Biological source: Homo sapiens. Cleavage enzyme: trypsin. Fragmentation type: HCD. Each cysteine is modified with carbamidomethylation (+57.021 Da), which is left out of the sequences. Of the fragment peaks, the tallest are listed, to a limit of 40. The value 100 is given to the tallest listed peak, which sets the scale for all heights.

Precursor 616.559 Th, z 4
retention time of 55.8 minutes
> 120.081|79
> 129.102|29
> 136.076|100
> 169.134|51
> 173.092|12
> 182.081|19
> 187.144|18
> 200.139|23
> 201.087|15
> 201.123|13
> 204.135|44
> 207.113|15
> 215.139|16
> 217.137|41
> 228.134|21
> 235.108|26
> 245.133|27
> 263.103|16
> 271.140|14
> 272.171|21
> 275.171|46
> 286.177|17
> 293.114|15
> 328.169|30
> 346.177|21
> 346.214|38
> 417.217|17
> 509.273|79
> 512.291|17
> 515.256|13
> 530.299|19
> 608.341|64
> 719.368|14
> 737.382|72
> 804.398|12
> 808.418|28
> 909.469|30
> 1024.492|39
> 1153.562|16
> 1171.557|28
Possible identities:
- LMTIAYESGVNLFDTAEVYAAGK [almost certain, 99%]
Mods: none; Matched intensity: 90%; Protein: Voltage-gated potassium channel subunit beta-1 (KCNAB1, Q14722); Protein positions: 124-146; Species: Homo sapiens; Observed mass: 2462.207 Da; Order not fixed by the main ion series: L1-M2, I4-A5, Y6-L12, G22-K23
Annotation: 120.081 [Imm-F], 129.102 [y1-18], 136.076 [Imm-Y], 173.092 [internal TA], 187.144 [internal TI-28], 200.139 [internal NL-28], 201.087 [internal AE], 204.135 [y2], 207.113 [internal AY-28], 215.139 [internal TI], 217.137 [a2], 228.134 [internal NL], 235.108 [internal AY], 245.133 [b2], 263.103 [internal FD], 271.140 [internal GVN], 275.171 [y3], 286.177 [internal TIA], 293.114 [internal YE], 328.169 [b3-18], 346.177 [b3], 346.214 [y4], 417.217 [internal MTIA], 509.273 [y5], 512.291 [b5-18], 530.299 [b5], 608.341 [y6], 719.368 [y7-18], 737.382 [y7], 804.398 [b7-18], 808.418 [y8], 909.469 [y9], 1024.492 [y10], 1153.562 [y11-18], 1171.557 [y11]